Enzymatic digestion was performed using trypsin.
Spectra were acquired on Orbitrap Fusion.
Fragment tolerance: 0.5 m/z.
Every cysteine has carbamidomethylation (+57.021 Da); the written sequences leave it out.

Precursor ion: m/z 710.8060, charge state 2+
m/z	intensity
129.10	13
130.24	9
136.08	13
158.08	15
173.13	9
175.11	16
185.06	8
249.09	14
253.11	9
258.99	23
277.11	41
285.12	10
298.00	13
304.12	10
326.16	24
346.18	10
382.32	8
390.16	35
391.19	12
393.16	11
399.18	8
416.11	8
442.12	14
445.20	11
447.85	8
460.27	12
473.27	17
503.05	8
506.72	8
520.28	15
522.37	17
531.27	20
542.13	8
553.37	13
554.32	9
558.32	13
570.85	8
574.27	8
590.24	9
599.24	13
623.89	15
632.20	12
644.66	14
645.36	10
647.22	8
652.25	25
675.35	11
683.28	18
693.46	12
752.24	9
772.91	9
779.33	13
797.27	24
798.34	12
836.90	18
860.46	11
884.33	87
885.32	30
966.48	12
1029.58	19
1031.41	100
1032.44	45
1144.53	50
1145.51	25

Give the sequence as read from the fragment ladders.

Converting the precursor at m/z 710.8060 (2+) to neutral mass gives 1419.597 Da.

Reading the y ions from the C-terminus, with water plus a proton (19.018) as the start:
y1 175.11: +156.09 = R
y2 304.12: +129.01 = E
y4 520.28: +216.16 = perhaps D + T, or E + S (order unknown)
y5 683.28: +163.00 = Y
y6 797.27: +113.99 = N
y7 884.33: +87.06 = S
y8 1031.41: +147.08 = F
y9 1144.53: +113.12 = L/I
Gap between the last y ion and the whole peptide (MH+): 276.07 = perhaps E + F, or E + M(+15.99), or L/I + Y (order unknown)

The b ladder begins at 1.007 (a proton) and is read from the N-terminus:
b2 277.11: +276.10 = perhaps E + F, or E + M(+15.99), or L/I + Y (order unknown)
b3 390.16: +113.05 = L/I

These steps get as far as {276.10}LFSNY{216.16}ER, leaving the gaps open. Mass does not tell L from I, so L stands for either.

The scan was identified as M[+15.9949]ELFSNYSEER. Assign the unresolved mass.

- M[+15.9949]E: calculated 276.078, observed 276.10
- SE: calculated 216.075, observed 216.16
The peptide's calculated mass is 1419.598 Da.

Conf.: 99%
Peak identities: 175.11 is y1+ +R | 304.12 is y2+ +E | 520.28 is y4+ +SE | 683.28 is y5+ +Y | 797.27 is y6+ +N | 399.18 is y6++ | 884.33 is y7+ +S | 1031.41 is y8+ +F | 1144.53 is y9+ +L | 277.11 is b2+ +M[+15.9949]E | 390.16 is b3+ +L | 158.08 is y1-NH3+ | 779.33 is y6-H2O+ | 258.99 is b2-H2O+ | 249.09 is a2+ | 136.08 is imm Y | 391.19 is b3+ 13C | 798.34 is y6+ 13C | 885.32 is y7+ 13C | 1032.44 is y8+ 13C | 1145.51 is y9+ 13C